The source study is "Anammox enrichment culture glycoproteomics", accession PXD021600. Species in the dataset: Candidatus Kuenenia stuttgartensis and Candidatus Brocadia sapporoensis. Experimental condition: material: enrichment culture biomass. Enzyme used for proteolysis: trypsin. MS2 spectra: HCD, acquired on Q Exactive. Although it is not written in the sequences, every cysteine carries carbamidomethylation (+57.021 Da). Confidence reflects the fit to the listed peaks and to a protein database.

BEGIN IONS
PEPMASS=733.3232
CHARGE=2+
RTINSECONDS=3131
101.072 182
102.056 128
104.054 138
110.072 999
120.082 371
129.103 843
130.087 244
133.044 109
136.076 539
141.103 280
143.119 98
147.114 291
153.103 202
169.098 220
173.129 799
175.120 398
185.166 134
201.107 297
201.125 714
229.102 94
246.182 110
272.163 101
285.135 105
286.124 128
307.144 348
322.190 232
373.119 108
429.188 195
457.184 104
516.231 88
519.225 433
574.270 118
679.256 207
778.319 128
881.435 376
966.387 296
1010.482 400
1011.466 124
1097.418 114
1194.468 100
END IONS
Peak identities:
y1: 147.114
y2: 307.144
y4: 519.225
y5: 679.256
y6: 778.319
y8: 966.387
y9: 1097.418
y10: 1194.468
b2: 201.125
b3: 272.163
y1-H2O: 129.103
y1-NH3: 130.087
a2: 173.129
int(PMG): 286.124
int(CPD): 373.119
int(PMGMV): 516.231
imm. M: 104.054
imm. C(cam): 133.044
Peptide: TVAPMGMVCPDCK
Confidence: 99%
Next best: nothing close
Mods: only the fixed ones; Formula: C59H100N16O19S4; Theoretical neutral mass: 1464.6233 Da; Bond coverage: 9 of 12; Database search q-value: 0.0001; Precursor neutral mass: 1464.632 Da; Order not shown by the fragments: T1-V2, G6-M7, P10-D11